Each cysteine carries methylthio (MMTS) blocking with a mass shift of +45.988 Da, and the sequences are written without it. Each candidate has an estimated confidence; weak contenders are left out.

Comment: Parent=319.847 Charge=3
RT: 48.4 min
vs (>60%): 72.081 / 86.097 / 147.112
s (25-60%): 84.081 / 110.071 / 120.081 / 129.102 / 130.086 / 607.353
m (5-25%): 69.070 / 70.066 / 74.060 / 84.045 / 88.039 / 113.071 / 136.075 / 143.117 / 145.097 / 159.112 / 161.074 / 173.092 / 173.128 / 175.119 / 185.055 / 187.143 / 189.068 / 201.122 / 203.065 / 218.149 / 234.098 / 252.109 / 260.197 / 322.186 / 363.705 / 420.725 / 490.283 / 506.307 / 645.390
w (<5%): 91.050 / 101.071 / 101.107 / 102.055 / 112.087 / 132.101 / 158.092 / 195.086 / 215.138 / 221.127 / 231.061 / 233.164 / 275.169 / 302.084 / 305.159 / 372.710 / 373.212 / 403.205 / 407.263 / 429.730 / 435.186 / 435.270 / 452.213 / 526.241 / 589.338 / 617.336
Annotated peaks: {"y1": 175.12, "y2": 322.19, "y3": 435.27, "y4": 506.31, "y5": 607.35, "y6^2": 372.71, "y8^2": 429.73, "y1-NH3": 158.09, "y2-NH3": 305.16, "y5-H2O": 589.34, "y6-H2O^2": 363.71, "y8-H2O^2": 420.73, "a2": 129.10, "internal TA-CO": 145.10, "internal TA": 173.09, "internal GH": 195.09, "internal GGH": 252.11, "imm(V)": 72.08, "imm(T)": 74.06, "imm(L/I)": 86.10, "imm(H)": 110.07, "imm(R-NH3)": 112.09, "imm(F)": 120.08}
Sequence: VGGHTAIFR (99%)
Mods: none
Formula: C43H68N14O11
Theoretical neutral mass: 956.5192 Da
Intensity explained: 56%
Protein match: Inositol hexakisphosphate kinase 1 (KCS1, Q12494)
Location: 335-343
Organism: Saccharomyces cerevisiae
Precursor neutral mass: 956.519 Da
Order taken from the database: none

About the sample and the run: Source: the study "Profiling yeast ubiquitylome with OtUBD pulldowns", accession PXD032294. Origin (species): Saccharomyces cerevisiae. Recorded for this sample: material: whole cell lysate, affinity pulldown eluate; medium: YPD; time: mid-exponential phase. The sample was digested using trypsin. Tandem mass spectra were obtained on Q Exactive.